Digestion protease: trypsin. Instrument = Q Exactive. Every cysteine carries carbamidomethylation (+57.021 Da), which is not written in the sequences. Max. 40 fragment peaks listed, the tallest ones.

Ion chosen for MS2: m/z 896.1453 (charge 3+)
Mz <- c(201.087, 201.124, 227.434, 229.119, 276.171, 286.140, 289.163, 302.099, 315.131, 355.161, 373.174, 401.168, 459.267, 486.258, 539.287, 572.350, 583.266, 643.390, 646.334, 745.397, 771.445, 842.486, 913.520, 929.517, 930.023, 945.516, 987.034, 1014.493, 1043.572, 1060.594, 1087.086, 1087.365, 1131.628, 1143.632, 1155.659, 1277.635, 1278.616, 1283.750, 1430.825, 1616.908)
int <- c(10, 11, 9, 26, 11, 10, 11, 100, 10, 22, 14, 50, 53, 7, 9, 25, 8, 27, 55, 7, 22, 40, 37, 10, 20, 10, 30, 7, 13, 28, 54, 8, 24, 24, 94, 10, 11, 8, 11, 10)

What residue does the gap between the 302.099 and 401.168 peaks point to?
Subtraction gives 99.069, which matches the residue mass of valine (V) (99.068).

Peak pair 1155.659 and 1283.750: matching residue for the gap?
It works out to 128.091, which fits lysine (K) (residue mass 128.095).

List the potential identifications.
GDEVISIDGLAGEFKPLSLVPCTIR
Assignment confidence: 99%

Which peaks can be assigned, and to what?
internal IS at 201.124, internal EV at 229.119, internal FK at 276.171, internal IDG at 286.140, b3 at 302.099, a4 at 373.174, b4 at 401.168, b6-H2O at 583.266, y5 at 646.334, y6 at 745.397, y17^2 at 929.517, y17^2 iso1 at 930.023, y8 at 945.516, y18^2 at 987.034, y19^2 at 1043.572, y20^2 at 1087.086, y21^2 at 1143.632, y10 at 1155.659, y11 at 1283.750, y12 at 1430.825
Another precursor seems to contribute: AGWSVGDLNLVEANEAFAAQAIAVNR (3+, m/z 896.12): y2 at 289.163, y4 at 459.267, y5 at 572.350, y6 at 643.390, y7 at 771.445, y8 at 842.486, y9 at 913.520, y10 at 1060.594, y11 at 1131.628